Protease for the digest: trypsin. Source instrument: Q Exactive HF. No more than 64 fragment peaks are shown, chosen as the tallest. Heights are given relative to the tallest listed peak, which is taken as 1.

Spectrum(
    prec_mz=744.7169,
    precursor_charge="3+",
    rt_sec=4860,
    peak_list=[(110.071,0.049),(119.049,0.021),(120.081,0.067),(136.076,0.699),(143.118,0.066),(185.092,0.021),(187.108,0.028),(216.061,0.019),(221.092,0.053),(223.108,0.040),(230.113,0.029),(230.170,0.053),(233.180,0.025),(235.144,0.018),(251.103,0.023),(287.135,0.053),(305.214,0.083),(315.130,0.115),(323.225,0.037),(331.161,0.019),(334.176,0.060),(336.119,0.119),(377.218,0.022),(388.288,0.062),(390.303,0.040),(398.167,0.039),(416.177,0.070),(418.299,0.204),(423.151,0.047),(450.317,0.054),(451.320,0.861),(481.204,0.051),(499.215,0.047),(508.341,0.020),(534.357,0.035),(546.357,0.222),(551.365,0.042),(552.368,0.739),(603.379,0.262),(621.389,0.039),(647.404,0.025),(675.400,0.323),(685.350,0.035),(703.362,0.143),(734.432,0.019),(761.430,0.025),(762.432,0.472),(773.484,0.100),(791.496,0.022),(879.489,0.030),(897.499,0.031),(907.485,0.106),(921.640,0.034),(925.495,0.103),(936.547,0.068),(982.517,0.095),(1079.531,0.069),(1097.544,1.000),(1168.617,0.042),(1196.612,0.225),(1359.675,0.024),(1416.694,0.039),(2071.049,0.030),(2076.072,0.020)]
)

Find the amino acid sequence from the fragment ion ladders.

For the precursor at m/z 744.7169 in charge state 3+, the neutral mass is 2231.129 Da.

Reading the y ions from the C-terminus, with water plus a proton (19.018) as the start:
y1 451.320: +432.302 = K(+304.21)
y2 552.368: +101.048 = T
y3 703.362: +150.994 = C(+47.98)
Difference between MH+ and the last y ion: 1528.77 = an unread stretch

Reading from the N-terminal end, the b series starts at a proton (1.007):
b1 418.299: +417.292 = L/I with the terminal +304.21
b2 546.357: +128.058 = Q
b3 675.400: +129.043 = E
b4 762.432: +87.032 = S
b5 925.495: +163.063 = Y
b6 982.517: +57.022 = G
b7 1097.544: +115.027 = D
b8 1196.612: +99.068 = V
b9 1359.675: +163.063 = Y
b10 1416.694: +57.019 = G

Between the cleavages of b 1416.694 and y 703.362, by the precursor mass: 113.09 = L/I

So the match is (tmtpro)-IQESYGDVYGIC(triox)TK(tmtpro), and its mass works out to 2231.128 Da. The masses do not tell L from I, so that choice is not read from the ladders.

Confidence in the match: high, 90%
Matched peaks:
Y immonium	136.08
internal YG	221.09
internal SY-CO	223.11
internal SY	251.10
tag ion	305.21
internal YGI	334.18
internal YGD	336.12
a1	390.30
b1	418.30
internal SYGD	423.15
y1	451.32
y2-H2O	534.36
b2	546.36
y2	552.37
a3	647.40
b3	675.40
y3-H2O	685.35
y3	703.36
a4	734.43
b4	762.43
a5	897.50
b5-H2O	907.49
b5	925.50
b6	982.52
b7-H2O	1079.53
b7	1097.54
a8	1168.62
b8	1196.61
b9	1359.68
b10	1416.69